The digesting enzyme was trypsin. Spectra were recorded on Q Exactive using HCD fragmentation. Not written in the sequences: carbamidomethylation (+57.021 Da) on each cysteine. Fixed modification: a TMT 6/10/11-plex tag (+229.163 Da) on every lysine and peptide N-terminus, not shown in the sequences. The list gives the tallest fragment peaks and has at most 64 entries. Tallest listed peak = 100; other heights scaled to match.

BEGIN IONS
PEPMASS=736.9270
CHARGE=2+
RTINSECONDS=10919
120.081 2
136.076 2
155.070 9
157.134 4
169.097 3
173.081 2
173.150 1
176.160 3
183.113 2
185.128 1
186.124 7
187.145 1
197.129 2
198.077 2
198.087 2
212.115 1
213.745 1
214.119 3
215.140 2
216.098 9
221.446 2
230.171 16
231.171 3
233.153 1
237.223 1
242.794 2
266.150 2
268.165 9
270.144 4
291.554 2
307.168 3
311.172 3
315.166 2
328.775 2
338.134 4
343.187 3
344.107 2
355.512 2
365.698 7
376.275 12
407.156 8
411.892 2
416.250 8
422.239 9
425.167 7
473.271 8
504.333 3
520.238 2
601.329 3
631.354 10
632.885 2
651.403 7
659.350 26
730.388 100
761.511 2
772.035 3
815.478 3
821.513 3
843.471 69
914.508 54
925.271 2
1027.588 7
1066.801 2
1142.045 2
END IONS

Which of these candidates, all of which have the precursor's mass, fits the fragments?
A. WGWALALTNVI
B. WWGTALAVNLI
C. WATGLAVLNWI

A, namely WGWALALTNVI. In terms of matched b and y ions, the counts are 8 for A, 2 for B and 1 for C.

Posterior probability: 0.99
Assigned peaks:
m/z 157.13: internal AL-CO
m/z 185.13: internal AL
m/z 186.12: internal NV-CO
m/z 187.15: internal LT-CO
m/z 197.13: internal LT-H2O
m/z 198.09: internal TN-H2O
m/z 214.12: internal NV
m/z 215.14: internal LT
m/z 216.10: internal TN
m/z 230.17: cleaved tag
m/z 231.17: y2
m/z 315.17: internal TNV
m/z 416.25: b1
m/z 473.27: b2
m/z 631.35: a3
m/z 659.35: b3
m/z 730.39: b4
m/z 815.48: a5
m/z 843.47: b5
m/z 914.51: b6
m/z 1027.59: b7